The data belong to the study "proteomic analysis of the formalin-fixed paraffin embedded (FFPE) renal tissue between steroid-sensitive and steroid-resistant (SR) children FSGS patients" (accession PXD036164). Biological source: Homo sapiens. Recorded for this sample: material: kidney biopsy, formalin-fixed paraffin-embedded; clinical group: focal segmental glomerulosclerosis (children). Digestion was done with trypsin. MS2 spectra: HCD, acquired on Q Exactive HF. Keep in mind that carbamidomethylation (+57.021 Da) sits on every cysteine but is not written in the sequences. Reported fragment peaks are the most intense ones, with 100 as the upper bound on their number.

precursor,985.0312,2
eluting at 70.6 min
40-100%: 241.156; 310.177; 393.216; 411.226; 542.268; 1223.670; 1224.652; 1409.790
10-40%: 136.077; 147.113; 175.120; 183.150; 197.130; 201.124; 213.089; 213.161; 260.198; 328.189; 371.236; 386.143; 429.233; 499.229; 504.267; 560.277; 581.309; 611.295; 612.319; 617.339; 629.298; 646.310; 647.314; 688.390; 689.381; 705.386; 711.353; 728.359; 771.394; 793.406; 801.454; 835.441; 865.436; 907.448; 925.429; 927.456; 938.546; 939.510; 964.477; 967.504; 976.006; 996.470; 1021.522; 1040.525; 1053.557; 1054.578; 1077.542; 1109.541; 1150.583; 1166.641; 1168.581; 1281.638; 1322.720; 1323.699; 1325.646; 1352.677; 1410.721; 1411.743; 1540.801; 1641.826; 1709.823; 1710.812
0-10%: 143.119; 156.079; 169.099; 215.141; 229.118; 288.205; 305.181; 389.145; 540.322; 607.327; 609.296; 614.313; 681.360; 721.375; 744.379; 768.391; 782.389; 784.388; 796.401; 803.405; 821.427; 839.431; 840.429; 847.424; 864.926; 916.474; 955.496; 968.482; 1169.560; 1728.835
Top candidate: (fo)-VISTMSVGIDHLALDEIK
ID confidence: strong
PTMs: formylation on the N-terminus | Error: +12.2 ppm | Intensity explained: 52% | Bonds covered: 15 of 17 | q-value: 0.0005 | Source protein: Glyoxylate reductase/hydroxypyruvate reductase (GRHPR, Q9UBQ7) | Neutral mass: 1968.048 Da | Residues the ladder does not order: V1-I2, D15-E16
Fragment matches: 147.113: y1 | 201.124: internal IS | 213.161: a2 | 229.118: internal ID | 241.156: b2 | 260.198: y2 | 310.177: b3-H2O | 328.189: b3 | 371.236: y3-H2O | 411.226: b4-H2O | 429.233: b4 | 504.267: y4 | 542.268: b5-H2O | 560.277: b5 | 617.339: y5 | 629.298: b6-H2O | 647.314: b6 | 688.390: y6 | 705.386: y13++ | 728.359: b7-H2O | 803.405: b8 | 821.427: y15++ | 916.474: b9 | 938.546: y8 | 976.006: p-H2O++ | 1053.557: y9 | 1166.641: y10 | 1168.581: b11 | 1223.670: y11 | 1281.638: b12 | 1322.720: y12 | 1352.677: b13 | 1409.790: y13 | 1540.801: y14 | 1641.826: y15 | 1709.823: b16